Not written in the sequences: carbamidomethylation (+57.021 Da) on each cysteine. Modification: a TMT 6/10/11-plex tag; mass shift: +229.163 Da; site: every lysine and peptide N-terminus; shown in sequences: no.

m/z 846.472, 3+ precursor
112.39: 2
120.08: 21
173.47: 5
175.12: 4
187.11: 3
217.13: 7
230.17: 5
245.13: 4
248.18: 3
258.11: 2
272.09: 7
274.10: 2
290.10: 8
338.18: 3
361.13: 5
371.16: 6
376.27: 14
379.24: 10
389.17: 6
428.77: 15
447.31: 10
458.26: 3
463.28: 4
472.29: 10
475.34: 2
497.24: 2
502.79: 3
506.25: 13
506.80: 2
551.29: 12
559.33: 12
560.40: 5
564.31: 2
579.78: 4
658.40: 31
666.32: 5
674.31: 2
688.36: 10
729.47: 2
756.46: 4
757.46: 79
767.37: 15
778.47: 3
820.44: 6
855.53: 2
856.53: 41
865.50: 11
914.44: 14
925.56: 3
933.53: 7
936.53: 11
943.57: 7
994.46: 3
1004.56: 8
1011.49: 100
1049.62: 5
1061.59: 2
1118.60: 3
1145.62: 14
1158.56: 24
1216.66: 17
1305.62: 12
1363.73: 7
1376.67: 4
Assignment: M(+15.99)LTAGTLAGGQELLASW(+31.99)LAK
Confidence in the match: tentative
Identified fragments: 230.17 -> whole tag | 376.27 -> y1 | 447.31 -> y2 | 560.40 -> y3 | 778.47 -> y4 | 820.44 -> b6 | 865.50 -> y5 | 933.53 -> b7 | 936.53 -> y6 | 1004.56 -> b8 | 1049.62 -> y7 | 1061.59 -> b9 | 1118.60 -> b10

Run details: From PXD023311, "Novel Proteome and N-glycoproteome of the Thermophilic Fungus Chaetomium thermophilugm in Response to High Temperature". The material is from Thermochaetoides thermophila. The sample: strain: CGMCC 3.17990; material: mycelium; medium: CCM medium; time: 3 days growth; temperature: 30, 50 and 55 °C mixed in one TMT set; fraction: 9. Cleaved with trypsin. Fragmentation was carried out by HCD, with Q Exactive Plus as the instrument.